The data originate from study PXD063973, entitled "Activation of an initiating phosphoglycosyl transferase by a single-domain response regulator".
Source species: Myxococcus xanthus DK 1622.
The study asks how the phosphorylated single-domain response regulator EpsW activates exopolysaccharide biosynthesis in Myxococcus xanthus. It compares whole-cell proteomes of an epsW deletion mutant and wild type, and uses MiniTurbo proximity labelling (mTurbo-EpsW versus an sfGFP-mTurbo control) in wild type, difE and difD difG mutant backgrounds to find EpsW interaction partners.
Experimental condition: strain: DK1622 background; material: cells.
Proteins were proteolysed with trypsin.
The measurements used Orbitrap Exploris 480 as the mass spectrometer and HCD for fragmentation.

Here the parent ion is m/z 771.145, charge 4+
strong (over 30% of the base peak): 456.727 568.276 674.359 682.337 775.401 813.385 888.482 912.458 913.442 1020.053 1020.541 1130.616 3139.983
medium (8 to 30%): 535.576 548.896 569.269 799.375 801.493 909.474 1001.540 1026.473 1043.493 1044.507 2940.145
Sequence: LPENVEMVMPGDNIAIEVELITPVAMEK 90%
Mods: none
Formula: C135H225N31O44S3
Calculated monoisotopic mass: 3080.5484 Da
Intensity explained: 58%
Cleavages seen: 8 of 27
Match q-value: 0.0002
Observed mass: 3080.551 Da
Annotation:
- 568.276: internal PGDNIA
- 674.359: y6
- 682.337: b6
- 775.401: y7
- 813.385: b7
- 888.482: y8
- 912.458: b8
- 1020.053: y19^2
- 1026.473: b9-NH3
- 1043.493: b9
- 1130.616: y10